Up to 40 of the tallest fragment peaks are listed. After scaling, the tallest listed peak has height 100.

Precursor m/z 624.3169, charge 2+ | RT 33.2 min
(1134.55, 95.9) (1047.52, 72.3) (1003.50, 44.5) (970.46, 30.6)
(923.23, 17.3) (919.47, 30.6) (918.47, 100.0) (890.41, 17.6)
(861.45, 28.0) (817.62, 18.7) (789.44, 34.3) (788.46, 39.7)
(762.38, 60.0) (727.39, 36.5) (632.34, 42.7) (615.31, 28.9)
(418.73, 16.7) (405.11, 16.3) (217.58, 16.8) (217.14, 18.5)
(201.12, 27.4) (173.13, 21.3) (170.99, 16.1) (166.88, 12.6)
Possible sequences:
1) LSEGVFRPDDL (99%)
Mods: none; Formula: C55H86N14O19; Mass error: -0.1 ppm; Source protein: Putative gamma-glutamyltransferase YwrD (ywrD, A0A0D8FZ09); Measured neutral mass: 1246.619 Da; Termini: one end was not made by the enzyme; Order not shown by the fragments: R7-L11
Fragment matches:
y5: 615.31
y6: 762.38
y7: 861.45
y8: 918.47
y9: 1047.52
y10: 1134.55
b2: 201.12
a2: 173.13

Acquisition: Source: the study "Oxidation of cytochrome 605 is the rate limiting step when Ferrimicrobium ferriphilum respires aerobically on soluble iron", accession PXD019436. The material is from Ferrimicrobium acidiphilum DSM 19497. Conditions of this sample: strain: DSM 19497; material: cells. Proteins were cut into peptides with trypsin. The peptide ions were fragmented by HCD; the mass spectrometer was Orbitrap Fusion.